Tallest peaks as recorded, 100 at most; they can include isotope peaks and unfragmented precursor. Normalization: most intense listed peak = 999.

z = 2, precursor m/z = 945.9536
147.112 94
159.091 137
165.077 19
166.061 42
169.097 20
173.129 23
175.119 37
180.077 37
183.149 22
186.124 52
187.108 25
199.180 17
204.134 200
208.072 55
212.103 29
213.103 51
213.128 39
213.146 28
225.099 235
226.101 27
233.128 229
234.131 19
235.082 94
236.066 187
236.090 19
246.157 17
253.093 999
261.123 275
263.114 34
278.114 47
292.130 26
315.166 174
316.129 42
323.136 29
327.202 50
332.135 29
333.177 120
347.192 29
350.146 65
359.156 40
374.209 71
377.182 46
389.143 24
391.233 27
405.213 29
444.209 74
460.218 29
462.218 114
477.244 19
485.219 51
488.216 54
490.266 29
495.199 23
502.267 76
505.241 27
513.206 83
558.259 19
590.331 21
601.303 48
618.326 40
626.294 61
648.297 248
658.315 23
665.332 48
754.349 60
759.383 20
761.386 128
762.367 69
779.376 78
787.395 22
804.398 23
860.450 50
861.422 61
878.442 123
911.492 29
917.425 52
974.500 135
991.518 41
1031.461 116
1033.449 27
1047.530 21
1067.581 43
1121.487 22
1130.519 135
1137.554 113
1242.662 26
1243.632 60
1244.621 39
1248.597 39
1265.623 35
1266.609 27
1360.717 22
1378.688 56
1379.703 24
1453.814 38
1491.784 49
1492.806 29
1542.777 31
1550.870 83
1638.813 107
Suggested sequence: DHPYIQYNVLWEEGK
Certainty: 0.99
Close rivals: none in contention
Modifications: none
Calculated mass: 1889.8948 Da
Intensity explained: 73%
Backbone bonds with an ion: 13 of 14
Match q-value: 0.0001
Protein match: Symplekin (SYMPK, Q92797)
Species: Homo sapiens
Measured neutral mass: 1889.893 Da
Residues the ladder does not order: D1-H2
Assigned peaks:
147.112	y1
204.134	y2
333.177	y3
462.218	y4
648.297	y5
761.386	y6
860.450	y7
974.500	y8
1137.554	y9
1265.623	y10
1378.688	y11
1638.813	y13
253.093	b2
350.146	b3
513.206	b4
626.294	b5
754.349	b6
917.425	b7
1031.461	b8
1130.519	b9
1243.632	b10
186.124	y2-H2O
187.108	y2-NH3
315.166	y3-H2O
444.209	y4-H2O
1248.597	y10-NH3
762.367	y12-H2O++
235.082	b2-H2O
332.135	b3-H2O
495.199	b4-H2O
225.099	a2
233.128	internal-PY-CO
261.123	internal-PY
278.114	internal-YN
292.130	internal-QY
316.129	internal-WE
327.202	internal-NVL
374.209	internal-PYI
377.182	internal-YNV
405.213	internal-YIQ
490.266	internal-YNVL
502.267	internal-PYIQ
505.241	internal-QYNV
558.259	internal-LWEE
665.332	internal-PYIQY
779.376	internal-PYIQYN
159.091	immonium W
226.101	a2 iso1
234.131	internal-PY-CO iso1
1379.703	y11 iso1

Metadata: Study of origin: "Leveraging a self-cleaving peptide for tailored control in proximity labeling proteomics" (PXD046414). Taxon: Homo sapiens. Proteolytic enzyme: trypsin. MS used: Q Exactive HF. Processing: isotope clusters collapsed and converted to charge 1; other peaks left as measured.